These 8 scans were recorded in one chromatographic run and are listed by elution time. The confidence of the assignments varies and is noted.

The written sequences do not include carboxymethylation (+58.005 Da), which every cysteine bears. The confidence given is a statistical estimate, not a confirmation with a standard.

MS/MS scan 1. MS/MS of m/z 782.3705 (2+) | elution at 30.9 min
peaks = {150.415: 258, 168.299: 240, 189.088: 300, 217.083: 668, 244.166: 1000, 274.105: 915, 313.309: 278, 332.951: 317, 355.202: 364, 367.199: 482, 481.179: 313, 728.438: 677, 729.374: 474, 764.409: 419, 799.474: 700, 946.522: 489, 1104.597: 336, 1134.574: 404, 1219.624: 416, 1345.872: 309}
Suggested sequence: SEGAN[+0.9840]GTM[+15.9949]ATAAIQPK (very likely)
Explained intensity: 49%
Ion assignments:
244.166 y2
728.438 y7
799.474 y8
217.083 b2
274.105 b3
355.202 y3-NH3
189.088 a2

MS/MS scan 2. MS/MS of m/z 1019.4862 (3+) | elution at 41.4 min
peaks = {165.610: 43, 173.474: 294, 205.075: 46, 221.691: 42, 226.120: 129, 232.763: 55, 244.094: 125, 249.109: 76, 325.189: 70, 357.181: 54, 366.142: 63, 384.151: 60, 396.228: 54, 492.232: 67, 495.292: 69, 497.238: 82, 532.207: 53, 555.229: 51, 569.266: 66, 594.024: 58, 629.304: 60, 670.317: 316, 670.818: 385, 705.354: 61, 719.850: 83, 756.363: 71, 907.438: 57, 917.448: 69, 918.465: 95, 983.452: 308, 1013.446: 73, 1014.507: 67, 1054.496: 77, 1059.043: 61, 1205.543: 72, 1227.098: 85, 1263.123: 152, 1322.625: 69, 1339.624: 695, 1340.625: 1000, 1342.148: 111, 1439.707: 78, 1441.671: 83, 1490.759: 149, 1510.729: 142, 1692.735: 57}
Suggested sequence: SSSLSAATSSQTNPQVAVPSTAPEQHSEEK selected as M+1 (toss-up)
Ion assignments:
492.232 y4
629.304 y5
983.452 y8
1054.496 y9
1339.624 y12
670.317 y12++
719.850 y13++
917.448 y17++
705.354 b8
569.266 y10-H2O++
244.094 b3-H2O
357.181 b4-H2O
1205.543 b13-NH3
325.189 int PQV
396.228 int PQVA
670.818 y12++ M+1
1340.625 y12 M+1

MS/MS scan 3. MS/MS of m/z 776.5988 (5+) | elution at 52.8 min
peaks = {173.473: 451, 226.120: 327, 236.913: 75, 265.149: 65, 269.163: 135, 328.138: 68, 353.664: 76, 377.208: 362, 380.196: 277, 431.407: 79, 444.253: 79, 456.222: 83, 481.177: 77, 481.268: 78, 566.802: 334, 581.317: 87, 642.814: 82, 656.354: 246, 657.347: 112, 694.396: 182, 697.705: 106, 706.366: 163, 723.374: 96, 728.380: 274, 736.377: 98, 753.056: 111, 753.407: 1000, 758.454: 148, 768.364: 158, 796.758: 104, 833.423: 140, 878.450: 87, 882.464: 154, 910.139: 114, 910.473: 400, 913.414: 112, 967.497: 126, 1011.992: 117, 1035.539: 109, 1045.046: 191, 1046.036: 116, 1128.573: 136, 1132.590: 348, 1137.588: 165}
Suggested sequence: KLSDHLPLGPQQFHPHQQPSPQFTPGPQPPQQQR selected as M+1 (very likely)
Explained intensity: 57%
Ion assignments:
656.354 y5
753.407 y6
377.208 y6++
1035.539 y9
1132.590 y10
566.802 y10++
728.380 y19+++
444.253 b4
581.317 b5
694.396 b6
1045.046 b18++
833.423 b22+++
882.464 b23+++
967.497 b26+++
736.377 y6-NH3
1128.573 b20-NH3++
226.120 int PQ
380.196 int PGPQ

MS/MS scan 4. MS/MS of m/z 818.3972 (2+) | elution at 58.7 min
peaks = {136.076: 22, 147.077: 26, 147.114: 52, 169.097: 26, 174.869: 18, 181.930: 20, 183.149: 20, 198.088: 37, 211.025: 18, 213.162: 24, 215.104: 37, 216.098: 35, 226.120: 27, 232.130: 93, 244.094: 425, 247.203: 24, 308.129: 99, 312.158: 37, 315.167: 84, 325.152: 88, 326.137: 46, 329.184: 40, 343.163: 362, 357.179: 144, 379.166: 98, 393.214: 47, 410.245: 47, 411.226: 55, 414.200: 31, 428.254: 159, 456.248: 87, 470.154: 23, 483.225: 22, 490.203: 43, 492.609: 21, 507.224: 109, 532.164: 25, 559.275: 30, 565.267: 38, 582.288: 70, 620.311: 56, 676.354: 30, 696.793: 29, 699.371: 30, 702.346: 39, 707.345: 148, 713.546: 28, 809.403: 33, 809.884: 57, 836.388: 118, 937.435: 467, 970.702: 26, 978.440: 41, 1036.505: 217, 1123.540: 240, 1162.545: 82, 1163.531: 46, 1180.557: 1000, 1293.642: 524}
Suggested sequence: VN[+0.9840]QIGSVTESLQACK (toss-up); VN[+0.9840]QIGSVTESIQACK (toss-up)
The sequence fits with Ile and with Leu.
Ion assignments for the leading candidate:
147.114 y1
308.129 y2
379.166 y3
507.224 y4
620.311 y5
707.345 y6
836.388 y7
937.435 y8
1036.505 y9
1123.540 y10
1180.557 y11
1293.642 y12
215.104 b2
343.163 b3
456.248 b4
699.371 b7
490.203 y4-NH3
1162.545 y11-H2O
1163.531 y11-NH3
702.346 y13-H2O++
325.152 b3-H2O
326.137 b3-NH3
582.288 b6-H2O
315.167 a3
428.254 a4
809.403 precursor-H2O++
809.884 precursor-NH3++
216.098 int N[+0.9840]Q-CO
244.094 int N[+0.9840]Q
329.184 int SLQ
357.179 int N[+0.9840]QI
414.200 int N[+0.9840]QIG

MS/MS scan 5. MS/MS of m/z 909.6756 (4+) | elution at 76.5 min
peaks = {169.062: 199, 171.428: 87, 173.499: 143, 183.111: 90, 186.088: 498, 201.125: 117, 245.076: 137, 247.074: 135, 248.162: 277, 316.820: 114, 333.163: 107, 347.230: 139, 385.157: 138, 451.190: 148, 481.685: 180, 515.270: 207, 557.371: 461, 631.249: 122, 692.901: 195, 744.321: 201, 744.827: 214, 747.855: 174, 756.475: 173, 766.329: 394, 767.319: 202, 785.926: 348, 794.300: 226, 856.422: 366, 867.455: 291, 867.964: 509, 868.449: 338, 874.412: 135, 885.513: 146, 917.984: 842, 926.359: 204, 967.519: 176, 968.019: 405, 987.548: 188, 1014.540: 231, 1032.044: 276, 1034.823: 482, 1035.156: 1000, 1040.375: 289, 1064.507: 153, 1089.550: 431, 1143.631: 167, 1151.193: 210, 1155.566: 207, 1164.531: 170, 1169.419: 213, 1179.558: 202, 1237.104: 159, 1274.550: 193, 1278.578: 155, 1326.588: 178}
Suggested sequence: ANFSLPEKCDYMDEVTYGELEKEEAQPIVTK selected as M+1 (near certain)
Explained intensity: 58%
Ion assignments:
248.162 y2
347.230 y3
557.371 y5
756.475 y7
885.513 y8
1014.540 y9
692.901 y12++
785.926 y14++
867.455 y15++
917.984 y16++
967.519 y17++
1032.044 y18++
1089.550 y19++
1034.823 y26+++
186.088 b2
333.163 b3
1326.588 b11
169.062 b2-NH3
515.270 b5-H2O
201.125 int SL
451.190 int TYGE
631.249 int PEKCD
867.964 y15++ M+1
968.019 y17++ M+1
1035.156 y26+++ M+1

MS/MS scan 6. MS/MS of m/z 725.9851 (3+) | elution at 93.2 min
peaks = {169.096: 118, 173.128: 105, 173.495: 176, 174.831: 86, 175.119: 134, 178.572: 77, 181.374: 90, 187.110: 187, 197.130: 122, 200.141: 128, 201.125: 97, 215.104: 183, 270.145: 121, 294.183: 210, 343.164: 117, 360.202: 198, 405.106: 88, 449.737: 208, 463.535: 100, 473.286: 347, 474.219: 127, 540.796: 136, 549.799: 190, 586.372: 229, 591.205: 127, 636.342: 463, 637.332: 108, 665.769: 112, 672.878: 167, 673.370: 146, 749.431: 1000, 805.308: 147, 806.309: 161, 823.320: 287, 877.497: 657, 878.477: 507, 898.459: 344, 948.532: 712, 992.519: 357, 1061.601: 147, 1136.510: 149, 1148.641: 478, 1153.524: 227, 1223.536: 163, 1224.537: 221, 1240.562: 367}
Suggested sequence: VDTDGN[+0.9840]GYISCNELNDLFK (very likely)
Explained intensity: 43%
Ion assignments:
294.183 y2
636.342 y5
749.431 y6
878.477 y7
992.519 y8
1153.524 y9
1240.562 y10
215.104 b2
823.320 b8
1136.510 y9-NH3
1223.536 y10-NH3
805.308 b8-H2O
187.110 a2
343.164 int LND
1224.537 y10-NH3 M+1

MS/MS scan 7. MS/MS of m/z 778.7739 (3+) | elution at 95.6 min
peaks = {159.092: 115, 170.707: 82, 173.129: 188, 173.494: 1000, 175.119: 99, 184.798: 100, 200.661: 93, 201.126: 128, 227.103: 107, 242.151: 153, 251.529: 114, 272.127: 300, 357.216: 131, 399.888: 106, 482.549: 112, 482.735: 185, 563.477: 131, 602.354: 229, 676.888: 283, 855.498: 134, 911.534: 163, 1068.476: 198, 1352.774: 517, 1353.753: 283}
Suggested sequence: GDVIQIVEKPPVGTWLGLLN[+0.9840]GK (toss-up)
Ion assignments:
602.354 y6
1352.774 y13
676.888 y13++
911.534 y17++
272.127 b3
357.216 int VEK
159.092 immonium W

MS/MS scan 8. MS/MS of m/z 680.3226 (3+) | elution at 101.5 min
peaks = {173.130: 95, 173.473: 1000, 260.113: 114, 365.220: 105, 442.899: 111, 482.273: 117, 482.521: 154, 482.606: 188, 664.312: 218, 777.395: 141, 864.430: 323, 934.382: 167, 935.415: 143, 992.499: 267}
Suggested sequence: DPVN[+0.9840]GTWYIQSLCQSLR (very likely)
Explained intensity: 30%
Ion assignments:
664.312 y5
777.395 y6
864.430 y7
992.499 y8

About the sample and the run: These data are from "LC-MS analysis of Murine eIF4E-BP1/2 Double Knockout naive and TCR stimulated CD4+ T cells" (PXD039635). Origin (species): Mus musculus. Enzymatic digestion was performed using trypsin. MS instrument: Orbitrap Fusion.